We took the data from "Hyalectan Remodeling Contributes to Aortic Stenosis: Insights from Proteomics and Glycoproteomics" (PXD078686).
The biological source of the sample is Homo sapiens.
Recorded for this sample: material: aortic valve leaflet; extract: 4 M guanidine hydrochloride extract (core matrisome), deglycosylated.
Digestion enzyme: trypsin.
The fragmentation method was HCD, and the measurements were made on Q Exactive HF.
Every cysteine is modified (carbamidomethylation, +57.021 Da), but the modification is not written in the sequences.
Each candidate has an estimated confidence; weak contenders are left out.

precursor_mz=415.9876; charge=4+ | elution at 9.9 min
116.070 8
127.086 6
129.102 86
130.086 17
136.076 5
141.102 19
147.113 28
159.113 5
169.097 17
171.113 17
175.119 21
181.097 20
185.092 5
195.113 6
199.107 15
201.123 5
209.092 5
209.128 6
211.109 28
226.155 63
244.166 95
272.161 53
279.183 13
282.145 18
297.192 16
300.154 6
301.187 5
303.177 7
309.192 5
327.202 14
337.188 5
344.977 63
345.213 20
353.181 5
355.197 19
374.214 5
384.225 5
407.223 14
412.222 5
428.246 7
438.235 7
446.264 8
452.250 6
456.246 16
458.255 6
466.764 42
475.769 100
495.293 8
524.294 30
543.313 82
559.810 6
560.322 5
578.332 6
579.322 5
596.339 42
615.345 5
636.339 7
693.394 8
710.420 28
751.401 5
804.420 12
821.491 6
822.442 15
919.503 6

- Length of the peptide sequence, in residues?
  It has 16 residues.

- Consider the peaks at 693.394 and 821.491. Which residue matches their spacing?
  It works out to 128.097, which fits lysine (K) (residue mass 128.095).

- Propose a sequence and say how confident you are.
  KPAPTTPKEPAPTTPK, firm, 98%

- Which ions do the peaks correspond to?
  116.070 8 ?
127.086 6 ?
129.102 86 y1-18
130.086 17 y1-17
136.076 5 ?
141.102 19 int. PA-28
147.113 28 y1
159.113 5 ?
169.097 17 int. PA
171.113 17 int. PT-28
175.119 21 ?
181.097 20 int. PT-18
185.092 5 ?
195.113 6 ?
199.107 15 int. PT
201.123 5 ?
209.092 5 ?
209.128 6 b2-17
211.109 28 ?
226.155 63 b2
244.166 95 y2
272.161 53 y5(2+)
279.183 13 b3-18
282.145 18 int. PTT-18
297.192 16 b3
300.154 6 int. PTT
301.187 5 ?
303.177 7 ?
309.192 5 ?
327.202 14 y3-18
337.188 5 int. PKE-18
344.977 63 ?
345.213 20 y3
353.181 5 ?
355.197 19 int. PKE
374.214 5 ?
384.225 5 ?
407.223 14 ?
412.222 5 ?
428.246 7 y4-18
438.235 7 ?
446.264 8 y4
452.250 6 int. PKEP
456.246 16 int. TPKE
458.255 6 ?
466.764 42 b9-18(2+)
475.769 100 b9(2+)
495.293 8 b5
524.294 30 b10(2+)
543.313 82 y5
559.810 6 b11(2+)
560.322 5 ?
578.332 6 b6-18
579.322 5 ?
596.339 42 b6
615.345 5 ?
636.339 7 ?
693.394 8 b7
710.420 28 ?
751.401 5 ?
804.420 12 ?
821.491 6 b8
822.442 15 y8-18
919.503 6 ?

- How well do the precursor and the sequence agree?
  Calculated m/z 415.9872 implies an error of +1.0 ppm.

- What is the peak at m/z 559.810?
  m/z 559.810 = b11(2+); the first 11 residues (KPAPTTPKEPA), charge 2+.